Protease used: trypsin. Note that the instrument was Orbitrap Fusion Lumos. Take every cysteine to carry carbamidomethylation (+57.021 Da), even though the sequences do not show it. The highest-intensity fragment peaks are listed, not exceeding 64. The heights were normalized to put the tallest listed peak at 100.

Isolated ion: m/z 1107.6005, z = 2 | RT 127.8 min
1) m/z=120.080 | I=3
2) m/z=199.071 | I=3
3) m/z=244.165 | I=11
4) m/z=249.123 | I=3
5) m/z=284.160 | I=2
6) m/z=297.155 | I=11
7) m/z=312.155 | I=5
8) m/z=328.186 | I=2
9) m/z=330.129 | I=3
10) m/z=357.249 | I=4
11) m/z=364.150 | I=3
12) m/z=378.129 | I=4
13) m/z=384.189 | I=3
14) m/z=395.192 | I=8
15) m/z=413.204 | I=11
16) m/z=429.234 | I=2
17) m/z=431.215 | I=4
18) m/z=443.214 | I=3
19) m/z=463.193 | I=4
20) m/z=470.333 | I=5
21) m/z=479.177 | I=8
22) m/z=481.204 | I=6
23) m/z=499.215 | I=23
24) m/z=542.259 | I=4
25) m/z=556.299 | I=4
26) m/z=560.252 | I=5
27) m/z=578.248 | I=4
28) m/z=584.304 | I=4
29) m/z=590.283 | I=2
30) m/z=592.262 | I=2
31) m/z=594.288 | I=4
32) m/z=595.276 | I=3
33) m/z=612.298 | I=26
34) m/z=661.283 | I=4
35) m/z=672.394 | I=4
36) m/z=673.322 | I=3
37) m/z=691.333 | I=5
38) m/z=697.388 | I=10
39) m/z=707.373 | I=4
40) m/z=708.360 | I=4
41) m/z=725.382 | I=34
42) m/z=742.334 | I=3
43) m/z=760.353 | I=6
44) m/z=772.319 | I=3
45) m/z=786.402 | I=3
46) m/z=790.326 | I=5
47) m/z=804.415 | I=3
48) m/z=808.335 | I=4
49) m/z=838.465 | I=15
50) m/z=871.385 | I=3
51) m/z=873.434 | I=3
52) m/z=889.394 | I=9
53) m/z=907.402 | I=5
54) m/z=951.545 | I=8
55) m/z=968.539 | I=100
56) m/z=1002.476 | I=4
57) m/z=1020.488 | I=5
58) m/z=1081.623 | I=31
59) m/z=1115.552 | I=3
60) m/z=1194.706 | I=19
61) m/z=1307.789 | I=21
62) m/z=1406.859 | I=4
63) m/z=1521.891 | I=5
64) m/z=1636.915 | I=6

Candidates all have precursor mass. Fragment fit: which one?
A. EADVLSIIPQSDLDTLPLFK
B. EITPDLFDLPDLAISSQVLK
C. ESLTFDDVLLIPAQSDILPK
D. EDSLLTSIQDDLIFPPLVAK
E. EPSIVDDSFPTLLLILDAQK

C, ESLTFDDVLLIPAQSDILPK. Matched b and y ions by option: 0 for A, 0 for B, 15 for C, 0 for D and 0 for E.

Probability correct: 0.99
Peaks accounted for:
244.165 → y2
357.249 → y3
470.333 → y4
672.394 → y6
968.539 → y9
1081.623 → y10
1194.706 → y11
1307.789 → y12
1406.859 → y13
1521.891 → y14
1636.915 → y15
431.215 → b4
808.335 → b7
907.402 → b8
1020.488 → b9
199.071 → b2-H2O
312.155 → b3-H2O
413.204 → b4-H2O
790.326 → b7-H2O
889.394 → b8-H2O
1002.476 → b9-H2O
1115.552 → b10-H2O
249.123 → int. TF
297.155 → int. PAQ
328.186 → int. DVL
330.129 → int. DDV
364.150 → int. TFD
378.129 → int. FDD
384.189 → int. PAQS
429.234 → int. SDIL
443.214 → int. DDVL
479.177 → int. TFDD
499.215 → int. PAQSD
612.298 → int. PAQSDI
120.080 → imm. F